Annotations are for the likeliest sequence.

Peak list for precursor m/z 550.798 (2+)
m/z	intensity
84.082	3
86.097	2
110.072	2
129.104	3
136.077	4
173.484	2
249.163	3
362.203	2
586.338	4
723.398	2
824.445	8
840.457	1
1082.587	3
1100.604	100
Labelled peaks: 86.10: L/I immonium, 110.07: H immonium, 136.08: Y immonium, 249.16: a2, 362.20: y6^2, 586.34: y5, 723.40: y6, 824.45: y7
Peptide call: YLTHTNPRV
Chance of being right: 90%
Molecular formula: C49H77N15O14
Intensity explained: 19%
Backbone bonds with an ion: 3 of 8
Protein match: 5-taurinomethyluridine-[tRNA] synthase subunit MTO1, mitochondrial (MTO1, Q9Y2Z2)
Position in protein: 283-291
Protein's organism: Homo sapiens
Neutral mass: 1099.581 Da
Residues the ladder does not order: Y1-L2, T5-V9

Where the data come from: The sample originates from Homo sapiens. The sample: run type: fraction series; strain: SK-N-MC expressing HLA-A*02:01; material: cells; health: Ewing sarcoma; treatment: untreated; extract: HLA class I peptides (bb7.2 immunoprecipitation); fraction: 2. No digest: the peptides were measured without adding a protease. The instrument in this experiment was Orbitrap Fusion.